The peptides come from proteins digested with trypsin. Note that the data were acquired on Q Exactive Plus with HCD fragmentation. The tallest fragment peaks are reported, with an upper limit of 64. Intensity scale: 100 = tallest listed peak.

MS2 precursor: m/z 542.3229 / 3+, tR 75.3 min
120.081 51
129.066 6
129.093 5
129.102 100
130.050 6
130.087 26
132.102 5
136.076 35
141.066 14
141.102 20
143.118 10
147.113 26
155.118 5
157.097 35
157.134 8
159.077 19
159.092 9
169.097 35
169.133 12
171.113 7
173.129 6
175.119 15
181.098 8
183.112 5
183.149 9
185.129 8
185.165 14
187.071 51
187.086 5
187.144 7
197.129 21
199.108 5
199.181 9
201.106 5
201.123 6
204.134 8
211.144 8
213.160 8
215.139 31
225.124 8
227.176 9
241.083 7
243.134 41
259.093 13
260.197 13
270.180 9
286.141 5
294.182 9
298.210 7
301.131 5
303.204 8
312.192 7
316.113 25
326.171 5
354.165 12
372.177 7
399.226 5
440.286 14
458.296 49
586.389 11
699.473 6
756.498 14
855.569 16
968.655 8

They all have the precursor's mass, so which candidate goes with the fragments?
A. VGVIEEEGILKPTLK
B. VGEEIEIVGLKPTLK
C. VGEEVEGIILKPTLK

Option B. A count of matched b and y ions gives 6 for A, 10 for B and 7 for C.

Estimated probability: 99%
Identified fragments:
129.102: a2
458.296: y4
157.097: b2
130.087: y1-NH3
147.113: y1
316.113: internal GEE
855.569: y8
756.498: y7
440.286: y4-H2O
260.197: y2
354.165: internal EEI-H2O
586.389: y5
270.180: internal IVG
294.182: internal PTL-H2O
968.655: y9
372.177: internal EEI
312.192: internal PTL
699.473: y6
399.226: internal EIVG
286.141: b3